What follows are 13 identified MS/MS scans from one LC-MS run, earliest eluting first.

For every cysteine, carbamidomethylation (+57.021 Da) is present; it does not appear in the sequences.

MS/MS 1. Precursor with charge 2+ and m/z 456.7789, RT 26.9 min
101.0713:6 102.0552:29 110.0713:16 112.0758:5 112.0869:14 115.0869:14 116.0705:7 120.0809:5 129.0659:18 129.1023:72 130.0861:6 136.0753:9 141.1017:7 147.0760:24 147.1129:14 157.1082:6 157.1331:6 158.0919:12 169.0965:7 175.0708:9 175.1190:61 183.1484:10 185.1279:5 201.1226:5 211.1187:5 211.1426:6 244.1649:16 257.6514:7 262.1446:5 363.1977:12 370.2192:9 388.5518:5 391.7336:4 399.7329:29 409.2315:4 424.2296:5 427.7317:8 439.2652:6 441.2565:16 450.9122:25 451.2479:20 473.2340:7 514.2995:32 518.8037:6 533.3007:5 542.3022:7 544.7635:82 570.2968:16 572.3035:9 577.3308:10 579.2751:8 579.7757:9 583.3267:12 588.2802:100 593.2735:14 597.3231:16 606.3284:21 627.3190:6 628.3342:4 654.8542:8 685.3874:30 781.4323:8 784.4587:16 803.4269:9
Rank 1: KVLVDNPK
Estimated confidence: probable
Not ruled out: none in contention
Fragment matches:
mz,ion
147.1129,y1
244.1649,y2
473.2340,y4
572.3035,y5
685.3874,y6
784.4587,y7
129.1023,y1-H2O
130.0861,y1-NH3
211.1426,b2-NH3
Further peaks fit a co-eluting peptide: RAAAAEGARPLER [z=3] - y1 175.1190, b4 370.2192, b5 441.2565, y4 514.2995, b6 570.2968, b7 627.3190

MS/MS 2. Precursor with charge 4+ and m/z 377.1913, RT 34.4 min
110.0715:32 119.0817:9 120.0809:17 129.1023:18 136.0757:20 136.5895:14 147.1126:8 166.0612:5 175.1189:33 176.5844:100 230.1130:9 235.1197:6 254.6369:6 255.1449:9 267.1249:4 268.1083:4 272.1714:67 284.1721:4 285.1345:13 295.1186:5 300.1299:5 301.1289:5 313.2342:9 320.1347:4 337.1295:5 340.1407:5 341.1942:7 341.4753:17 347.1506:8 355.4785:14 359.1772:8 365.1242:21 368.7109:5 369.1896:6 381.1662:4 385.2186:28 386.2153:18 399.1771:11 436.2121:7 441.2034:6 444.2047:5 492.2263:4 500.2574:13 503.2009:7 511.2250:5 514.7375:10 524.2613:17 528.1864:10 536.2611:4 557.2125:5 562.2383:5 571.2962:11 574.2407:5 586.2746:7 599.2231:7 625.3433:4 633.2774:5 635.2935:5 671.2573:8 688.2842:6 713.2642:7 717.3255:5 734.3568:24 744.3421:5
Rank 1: IRDPHGPFAACHK
Estimated confidence: probable
Not ruled out: none in contention
Fragment matches:
mz,ion
147.1126,y1
284.1721,y2
444.2047,y3
586.2746,y5
385.2186,b3
129.1023,y1-H2O
110.0715,imm H
120.0809,imm F
Further peaks fit a co-eluting peptide: NFHYANNPR [z=3] - y1 175.1189, y2 272.1714, y3 386.2153, b3 399.1771, y4 500.2574, b4 562.2383, y5 571.2962, b5 633.2774, y6 734.3568

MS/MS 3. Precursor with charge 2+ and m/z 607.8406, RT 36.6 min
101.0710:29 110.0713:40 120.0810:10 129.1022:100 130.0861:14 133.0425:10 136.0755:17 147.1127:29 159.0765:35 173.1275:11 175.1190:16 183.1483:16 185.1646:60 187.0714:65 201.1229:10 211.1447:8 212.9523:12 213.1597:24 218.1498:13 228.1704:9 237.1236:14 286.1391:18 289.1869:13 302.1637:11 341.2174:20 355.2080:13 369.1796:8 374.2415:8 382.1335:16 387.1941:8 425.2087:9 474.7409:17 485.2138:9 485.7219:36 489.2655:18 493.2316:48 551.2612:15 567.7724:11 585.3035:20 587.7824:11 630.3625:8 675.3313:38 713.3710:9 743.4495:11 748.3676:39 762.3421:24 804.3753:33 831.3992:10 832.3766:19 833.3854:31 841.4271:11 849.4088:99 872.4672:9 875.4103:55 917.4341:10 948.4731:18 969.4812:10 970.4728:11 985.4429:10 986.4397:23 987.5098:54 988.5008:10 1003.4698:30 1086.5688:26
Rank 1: KVDELQQQVK
Estimated confidence: confident
Not ruled out: none in contention
Fragment matches:
mz,ion
147.1127,y1
374.2415,y3
630.3625,y5
743.4495,y6
872.4672,y7
987.5098,y8
1086.5688,y9
228.1704,b2
713.3710,b6
841.4271,b7
969.4812,b8
129.1022,y1-H2O
130.0861,y1-NH3
970.4728,y8-NH3
211.1447,b2-NH3
101.0710,imm Q
Further peaks fit a co-eluting peptide: IVQAEGEAEAAK [z=2] - b2 213.1597, y2 218.1498, y3 289.1869, b3 341.2174, y5 489.2655, y7 675.3313, y8 804.3753, y9 875.4103, y10 1003.4698

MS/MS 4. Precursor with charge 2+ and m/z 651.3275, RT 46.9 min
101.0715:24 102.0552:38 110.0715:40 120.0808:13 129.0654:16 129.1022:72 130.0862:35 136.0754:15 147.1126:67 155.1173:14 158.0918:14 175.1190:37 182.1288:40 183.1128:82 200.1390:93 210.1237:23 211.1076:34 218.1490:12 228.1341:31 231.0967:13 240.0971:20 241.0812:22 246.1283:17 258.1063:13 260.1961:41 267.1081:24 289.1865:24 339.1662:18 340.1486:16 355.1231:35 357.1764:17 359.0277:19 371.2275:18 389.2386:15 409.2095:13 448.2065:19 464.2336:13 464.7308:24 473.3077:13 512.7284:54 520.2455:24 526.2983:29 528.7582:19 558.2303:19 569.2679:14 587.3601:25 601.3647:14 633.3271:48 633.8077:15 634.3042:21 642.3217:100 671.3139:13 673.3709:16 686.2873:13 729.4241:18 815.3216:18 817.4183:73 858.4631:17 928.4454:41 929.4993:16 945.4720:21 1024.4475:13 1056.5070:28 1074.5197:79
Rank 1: QVEQGSFHELK
Estimated confidence: confident
Not ruled out: none in contention
Fragment matches:
mz,ion
147.1126,y1
260.1961,y2
389.2386,y3
526.2983,y4
673.3709,y5
817.4183,y7
409.2095,y7++
945.4720,y8
1074.5197,y9
228.1341,b2
357.1764,b3
129.1022,y1-H2O
130.0862,y1-NH3
371.2275,y3-H2O
928.4454,y8-NH3
464.2336,y8-H2O++
464.7308,y8-NH3++
1056.5070,y9-H2O
528.7582,y9-H2O++
210.1237,b2-H2O
211.1076,b2-NH3
339.1662,b3-H2O
340.1486,b3-NH3
448.2065,b8-H2O++
1024.4475,b9-H2O
512.7284,b9-H2O++
569.2679,b10-H2O++
101.0715,a1
200.1390,a2
642.3217,precursor-H2O++
240.0971,int EQ-H2O
258.1063,int EQ
267.1081,int HE
102.0552,imm E
110.0715,imm H
120.0808,imm F

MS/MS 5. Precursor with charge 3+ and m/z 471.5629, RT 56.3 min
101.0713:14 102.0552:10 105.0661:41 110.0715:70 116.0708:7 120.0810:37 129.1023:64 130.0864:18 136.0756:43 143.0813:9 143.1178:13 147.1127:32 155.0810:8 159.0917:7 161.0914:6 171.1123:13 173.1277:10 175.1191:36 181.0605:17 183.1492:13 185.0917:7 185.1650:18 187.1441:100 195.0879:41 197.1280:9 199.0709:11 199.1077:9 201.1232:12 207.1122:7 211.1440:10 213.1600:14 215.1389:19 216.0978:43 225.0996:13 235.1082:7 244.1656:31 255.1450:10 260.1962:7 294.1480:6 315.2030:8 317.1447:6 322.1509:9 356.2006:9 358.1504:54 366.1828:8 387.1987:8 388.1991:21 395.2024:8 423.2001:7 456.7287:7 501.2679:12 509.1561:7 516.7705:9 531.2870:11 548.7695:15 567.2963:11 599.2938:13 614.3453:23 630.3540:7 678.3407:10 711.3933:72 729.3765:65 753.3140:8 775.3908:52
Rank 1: SQTPSHPGWLM[+15.9949]R
Estimated confidence: confident
Not ruled out: none in contention
Fragment matches:
mz,ion
175.1191,y1
322.1509,y2
678.3407,y5
775.3908,y6
388.1991,y6++
456.7287,y7++
548.7695,y9++
366.1828,y9+++
599.2938,y10++
216.0978,b2
317.1447,b3
711.3933,y6-CH4SO
356.2006,y6-CH4SO++
516.7705,y9-CH4SO++
567.2963,y10-CH4SO++
199.0709,b2-NH3
423.2001,int TPSH
101.0713,imm Q
110.0715,imm H
159.0917,imm W

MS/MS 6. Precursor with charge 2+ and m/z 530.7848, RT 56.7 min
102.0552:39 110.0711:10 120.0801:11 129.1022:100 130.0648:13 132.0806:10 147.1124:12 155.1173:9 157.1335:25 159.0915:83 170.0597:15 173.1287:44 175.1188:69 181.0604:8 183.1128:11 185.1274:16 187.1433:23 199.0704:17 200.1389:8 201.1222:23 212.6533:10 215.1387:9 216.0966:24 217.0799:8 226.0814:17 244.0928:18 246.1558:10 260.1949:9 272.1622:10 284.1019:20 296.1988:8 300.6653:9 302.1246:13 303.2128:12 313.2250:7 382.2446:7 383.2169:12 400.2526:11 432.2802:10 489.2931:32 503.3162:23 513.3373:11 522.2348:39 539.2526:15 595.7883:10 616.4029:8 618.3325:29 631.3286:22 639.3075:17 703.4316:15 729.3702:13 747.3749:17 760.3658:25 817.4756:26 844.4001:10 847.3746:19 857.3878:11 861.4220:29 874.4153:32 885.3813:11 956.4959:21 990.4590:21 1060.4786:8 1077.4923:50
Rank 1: NENSLAATLK
Estimated confidence: probable
Not ruled out: none in contention
Fragment matches:
mz,ion
147.1124,y1
260.1949,y2
432.2802,y4
503.3162,y5
616.4029,y6
703.4316,y7
817.4756,y8
244.0928,b2
129.1022,y1-H2O
226.0814,b2-H2O
216.0966,a2
102.0552,imm E
Further peaks fit a co-eluting peptide: KAISISENEEWKR [z=3] - y1 175.1188, b2 200.1389, y2 303.2128, b3 313.2250, b4 400.2526, y3 489.2931, b5 513.3373, y4 618.3325, y5 747.3749, y6 861.4220, y7 990.4590, y8 1077.4923

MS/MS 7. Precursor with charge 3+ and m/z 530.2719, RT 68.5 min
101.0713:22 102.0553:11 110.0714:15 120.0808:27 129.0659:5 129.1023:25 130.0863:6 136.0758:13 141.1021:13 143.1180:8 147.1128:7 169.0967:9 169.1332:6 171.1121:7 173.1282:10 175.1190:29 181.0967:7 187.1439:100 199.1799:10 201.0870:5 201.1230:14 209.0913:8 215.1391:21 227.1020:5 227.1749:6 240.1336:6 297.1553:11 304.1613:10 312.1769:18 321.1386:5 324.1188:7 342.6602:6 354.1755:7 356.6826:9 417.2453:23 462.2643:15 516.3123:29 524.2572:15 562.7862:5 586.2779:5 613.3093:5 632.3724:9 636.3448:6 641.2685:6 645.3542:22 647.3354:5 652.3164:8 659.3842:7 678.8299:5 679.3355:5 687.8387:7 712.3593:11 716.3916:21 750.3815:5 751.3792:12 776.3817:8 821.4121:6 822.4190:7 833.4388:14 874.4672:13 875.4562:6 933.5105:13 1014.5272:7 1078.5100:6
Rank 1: TLPAQGM[+15.9949]GTAEVLER
Estimated confidence: confident
Not ruled out: none in contention
Fragment matches:
mz,ion
175.1190,y1
304.1613,y2
417.2453,y3
516.3123,y4
645.3542,y5
716.3916,y6
874.4672,y8
1078.5100,y10
687.8387,y13++
215.1391,b2
1014.5272,y10-CH4SO
678.8299,y13-H2O++
187.1439,a2
297.1553,int PAQ
354.1755,int PAQG
101.0713,imm Q
102.0553,imm E
679.3355,y13-H2O++ isotope

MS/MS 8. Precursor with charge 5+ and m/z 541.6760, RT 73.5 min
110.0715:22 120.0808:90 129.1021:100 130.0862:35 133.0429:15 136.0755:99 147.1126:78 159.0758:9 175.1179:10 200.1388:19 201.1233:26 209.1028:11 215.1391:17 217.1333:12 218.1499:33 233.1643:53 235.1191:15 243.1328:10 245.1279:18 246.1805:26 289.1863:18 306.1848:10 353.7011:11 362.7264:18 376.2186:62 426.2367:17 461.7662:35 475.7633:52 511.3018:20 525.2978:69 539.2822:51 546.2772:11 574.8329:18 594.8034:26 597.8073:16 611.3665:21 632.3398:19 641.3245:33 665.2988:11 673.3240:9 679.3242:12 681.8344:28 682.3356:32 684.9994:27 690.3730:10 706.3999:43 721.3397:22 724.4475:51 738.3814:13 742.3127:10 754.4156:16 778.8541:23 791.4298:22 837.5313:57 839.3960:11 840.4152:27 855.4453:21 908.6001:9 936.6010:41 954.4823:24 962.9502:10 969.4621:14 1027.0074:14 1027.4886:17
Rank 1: KLGAQAHPFVVDCSQREEIYSAAK
Estimated confidence: confident
Not ruled out: none in contention
Fragment matches:
mz,ion
147.1126,y1
218.1499,y2
289.1863,y3
376.2186,y4
539.2822,y5
597.8073,y10++
641.3245,y11++
721.3397,y12++
778.8541,y13++
706.3999,b7
353.7011,b7++
475.7633,b9++
525.2978,b10++
574.8329,b11++
632.3398,b12++
1027.0074,b18++
684.9994,b18+++
129.1021,y1-H2O
130.0862,y1-NH3
200.1388,y2-H2O
201.1233,y2-NH3
159.0758,int SA
209.1028,int AH
215.1391,int EI-CO
217.1333,int PF-CO
235.1191,int HP
243.1328,int EI
245.1279,int PF
110.0715,imm H
120.0808,imm F
133.0429,imm C(cam)
136.0755,imm Y

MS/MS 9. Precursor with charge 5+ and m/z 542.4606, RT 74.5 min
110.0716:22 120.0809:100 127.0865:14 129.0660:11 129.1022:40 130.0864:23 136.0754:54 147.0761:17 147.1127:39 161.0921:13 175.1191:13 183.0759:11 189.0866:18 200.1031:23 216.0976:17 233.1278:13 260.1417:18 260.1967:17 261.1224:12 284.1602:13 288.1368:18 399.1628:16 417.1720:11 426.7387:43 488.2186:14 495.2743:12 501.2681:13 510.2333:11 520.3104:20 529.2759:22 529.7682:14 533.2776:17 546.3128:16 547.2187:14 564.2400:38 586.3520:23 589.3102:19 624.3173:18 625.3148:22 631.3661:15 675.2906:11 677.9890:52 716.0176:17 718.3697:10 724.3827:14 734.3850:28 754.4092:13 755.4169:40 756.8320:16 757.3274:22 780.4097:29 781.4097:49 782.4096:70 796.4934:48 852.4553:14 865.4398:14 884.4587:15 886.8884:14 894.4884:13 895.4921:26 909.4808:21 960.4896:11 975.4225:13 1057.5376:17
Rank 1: TNSNFIAQEHKEDHPYNYPYLK
Estimated confidence: probable
Not ruled out: none in contention
Fragment matches:
mz,ion
147.1127,y1
260.1967,y2
520.3104,y4
960.4896,y7
1057.5376,y8
529.2759,y8++
677.9890,y16+++
216.0976,b2
417.1720,b4
564.2400,b5
129.1022,y1-H2O
130.0864,y1-NH3
399.1628,b4-H2O
547.2187,b5-NH3
510.2333,int HKED
110.0716,imm H
120.0809,imm F
136.0754,imm Y

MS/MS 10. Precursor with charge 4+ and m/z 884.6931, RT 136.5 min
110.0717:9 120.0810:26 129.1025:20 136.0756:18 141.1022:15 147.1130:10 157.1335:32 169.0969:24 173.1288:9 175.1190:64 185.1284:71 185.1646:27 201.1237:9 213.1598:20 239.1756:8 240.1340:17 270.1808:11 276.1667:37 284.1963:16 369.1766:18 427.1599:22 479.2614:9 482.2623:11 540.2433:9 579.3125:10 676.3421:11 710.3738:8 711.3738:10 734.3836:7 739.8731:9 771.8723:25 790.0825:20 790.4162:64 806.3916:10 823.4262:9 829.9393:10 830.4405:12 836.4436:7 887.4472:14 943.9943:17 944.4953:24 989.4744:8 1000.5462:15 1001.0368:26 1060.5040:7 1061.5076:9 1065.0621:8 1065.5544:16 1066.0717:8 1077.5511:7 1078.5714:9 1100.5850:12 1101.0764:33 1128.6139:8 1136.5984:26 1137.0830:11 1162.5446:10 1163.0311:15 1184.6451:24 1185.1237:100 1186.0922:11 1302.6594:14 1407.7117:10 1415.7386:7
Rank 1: VLGLSATVTAVTVGENDQQMNPHLAFTFDAFNK
Estimated confidence: probable
Not ruled out: none in contention
Fragment matches:
mz,ion
147.1130,y1
479.2614,y4
240.1340,y4++
989.4744,y8
1060.5040,y9
1407.7117,y12
213.1598,b2
270.1808,b3
129.1025,y1-H2O
185.1646,a2
110.0717,imm H
120.0810,imm F
1061.5076,y9 isotope

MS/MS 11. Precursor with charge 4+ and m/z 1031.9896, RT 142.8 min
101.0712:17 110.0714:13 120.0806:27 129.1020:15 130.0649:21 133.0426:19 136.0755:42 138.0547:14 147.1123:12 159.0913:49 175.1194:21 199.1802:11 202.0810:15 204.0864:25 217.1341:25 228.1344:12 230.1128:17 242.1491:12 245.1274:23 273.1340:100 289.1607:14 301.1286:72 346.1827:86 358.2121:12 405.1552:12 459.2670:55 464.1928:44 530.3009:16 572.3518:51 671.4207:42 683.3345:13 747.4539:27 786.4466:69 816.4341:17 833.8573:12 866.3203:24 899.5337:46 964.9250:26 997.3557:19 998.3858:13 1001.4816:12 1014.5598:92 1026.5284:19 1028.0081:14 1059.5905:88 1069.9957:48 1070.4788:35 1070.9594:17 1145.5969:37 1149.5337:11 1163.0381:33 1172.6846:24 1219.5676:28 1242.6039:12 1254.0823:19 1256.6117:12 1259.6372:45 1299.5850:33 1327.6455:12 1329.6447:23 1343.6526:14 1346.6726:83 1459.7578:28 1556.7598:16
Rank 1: NWYSDAEMPASALQDGCKDIATQLISNMDIDVILGGGR
Estimated confidence: probable
Not ruled out: none in contention
Fragment matches:
mz,ion
175.1194,y1
289.1607,y3
346.1827,y4
459.2670,y5
572.3518,y6
671.4207,y7
786.4466,y8
899.5337,y9
1014.5598,y10
1145.5969,y11
1259.6372,y12
1346.6726,y13
1459.7578,y14
301.1286,b2
464.1928,b3
1242.6039,y12-NH3
1329.6447,y13-NH3
273.1340,a2
202.0810,int SN
228.1344,int LGG
230.1128,int TQ
242.1491,int LQ
101.0712,imm Q
133.0426,imm C(cam)
136.0755,imm Y
159.0913,imm W

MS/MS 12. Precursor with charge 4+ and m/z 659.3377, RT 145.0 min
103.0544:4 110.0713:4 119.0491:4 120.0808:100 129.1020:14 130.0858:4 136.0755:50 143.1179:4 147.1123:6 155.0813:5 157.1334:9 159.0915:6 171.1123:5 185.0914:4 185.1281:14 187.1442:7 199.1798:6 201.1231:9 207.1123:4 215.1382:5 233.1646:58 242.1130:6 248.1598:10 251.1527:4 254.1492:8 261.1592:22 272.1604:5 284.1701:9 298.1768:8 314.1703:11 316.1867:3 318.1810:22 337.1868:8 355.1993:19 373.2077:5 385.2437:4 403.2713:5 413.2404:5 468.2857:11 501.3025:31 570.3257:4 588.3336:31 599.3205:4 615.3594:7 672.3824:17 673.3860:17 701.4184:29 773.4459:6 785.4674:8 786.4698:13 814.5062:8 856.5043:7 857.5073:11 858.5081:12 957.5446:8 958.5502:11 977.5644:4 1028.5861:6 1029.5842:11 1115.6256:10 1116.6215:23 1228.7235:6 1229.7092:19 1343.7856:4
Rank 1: LAEVWMDEFKNFFYIISPGVTK
Estimated confidence: confident
Not ruled out: none in contention
Fragment matches:
mz,ion
147.1123,y1
248.1598,y2
501.3025,y5
251.1527,y5++
588.3336,y6
701.4184,y7
814.5062,y8
977.5644,y9
185.1281,b2
314.1703,b3
413.2404,b4
599.3205,b5
129.1020,y1-H2O
130.0858,y1-NH3
570.3257,y6-H2O
157.1334,a2
385.2437,a4
155.0813,int PG
185.0914,int SP
201.1231,int IS
242.1130,int SPG
254.1492,int PGV
298.1768,int ISP
355.1993,int ISPG
120.0808,imm F
136.0755,imm Y
159.0915,imm W
Further peaks fit a co-eluting peptide: LFGLTTILSATALGFLAHK [z=3] - b2 261.1592, y2 284.1701, b3 318.1810, y5 615.3594, y6 672.3824, y7 785.4674, y8 856.5043, y9 957.5446, y10 1028.5861, y11 1115.6256

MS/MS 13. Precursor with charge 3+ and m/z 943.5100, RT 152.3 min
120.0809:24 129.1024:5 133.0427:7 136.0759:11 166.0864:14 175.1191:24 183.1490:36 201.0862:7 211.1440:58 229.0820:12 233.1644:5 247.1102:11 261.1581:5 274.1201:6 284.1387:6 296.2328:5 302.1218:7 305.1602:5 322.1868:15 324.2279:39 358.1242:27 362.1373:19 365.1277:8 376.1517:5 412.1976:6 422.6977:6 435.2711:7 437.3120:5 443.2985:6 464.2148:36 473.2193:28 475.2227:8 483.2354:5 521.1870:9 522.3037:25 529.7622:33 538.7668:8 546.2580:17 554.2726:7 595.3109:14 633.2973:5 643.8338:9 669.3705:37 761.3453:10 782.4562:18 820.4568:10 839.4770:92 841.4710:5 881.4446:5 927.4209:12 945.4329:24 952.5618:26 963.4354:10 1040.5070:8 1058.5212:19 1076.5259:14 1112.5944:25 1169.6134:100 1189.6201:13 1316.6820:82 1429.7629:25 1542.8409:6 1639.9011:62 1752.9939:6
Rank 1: VM[+15.9949]DLASQTTILPLLFGCLGIFSLFR
Estimated confidence: confident
Not ruled out: none in contention
Fragment matches:
mz,ion
175.1191,y1
322.1868,y2
435.2711,y3
522.3037,y4
669.3705,y5
782.4562,y6
839.4770,y7
952.5618,y8
1112.5944,y9
1169.6134,y10
1316.6820,y11
1429.7629,y12
1542.8409,y13
1639.9011,y14
820.4568,y14++
1752.9939,y15
247.1102,b2
362.1373,b3
475.2227,b4
546.2580,b5
633.2973,b6
761.3453,b7
963.4354,b9
1076.5259,b10
1189.6201,b11
305.1602,y2-NH3
945.4329,b9-H2O
1058.5212,b10-H2O
183.1490,int LP-CO
211.1440,int LP
233.1644,int LF-CO
261.1581,int LF
274.1201,int CL
324.2279,int ILP
365.1277,int FGC
376.1517,int M[+15.9949]DL
437.3120,int ILPL
120.0809,imm F
133.0427,imm C(cam)

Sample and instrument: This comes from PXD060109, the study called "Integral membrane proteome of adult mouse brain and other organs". Species of origin: Mus musculus. Sample details: genotype: wild type; material: intestine; extract: integral membrane fraction (carbonate-extracted); time: adult. Protease: trypsin.